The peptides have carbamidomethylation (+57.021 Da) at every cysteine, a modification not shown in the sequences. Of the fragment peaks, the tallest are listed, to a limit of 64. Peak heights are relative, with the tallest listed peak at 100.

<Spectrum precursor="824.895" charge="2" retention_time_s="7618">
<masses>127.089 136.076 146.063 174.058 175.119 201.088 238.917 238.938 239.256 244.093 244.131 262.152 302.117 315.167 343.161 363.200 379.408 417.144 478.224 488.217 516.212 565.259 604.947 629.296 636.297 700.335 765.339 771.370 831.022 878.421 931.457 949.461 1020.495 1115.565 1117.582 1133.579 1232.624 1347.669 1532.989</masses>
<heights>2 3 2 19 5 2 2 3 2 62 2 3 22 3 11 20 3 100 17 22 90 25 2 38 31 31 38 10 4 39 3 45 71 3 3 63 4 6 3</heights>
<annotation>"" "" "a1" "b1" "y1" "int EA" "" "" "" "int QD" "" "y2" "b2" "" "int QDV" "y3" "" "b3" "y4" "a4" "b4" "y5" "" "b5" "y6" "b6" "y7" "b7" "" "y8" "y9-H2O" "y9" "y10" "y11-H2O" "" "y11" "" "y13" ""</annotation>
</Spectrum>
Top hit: (+42.01)-MQDVIAALEASDTSR - high, 99%
PTMs: acetylation on the N-terminus | From protein: Uncharacterized protein (GL50803_0026364, A0A644F0L5) | Organism: Giardia intestinalis

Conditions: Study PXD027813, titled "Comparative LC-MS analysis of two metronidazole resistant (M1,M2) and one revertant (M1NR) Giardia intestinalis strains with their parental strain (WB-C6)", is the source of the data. Sample organism: Giardia lamblia ATCC 50803. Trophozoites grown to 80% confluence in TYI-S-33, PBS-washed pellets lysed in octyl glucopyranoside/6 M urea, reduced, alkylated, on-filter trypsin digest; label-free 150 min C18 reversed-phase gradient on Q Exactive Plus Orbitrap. Sample details: material: trophozoite cells; medium: TYI-S-33; strain: WB-C6; genotype: parental, metronidazole sensitive. Protease used: trypsin. The fragmentation method was HCD, and the measurements were made on Q Exactive Plus.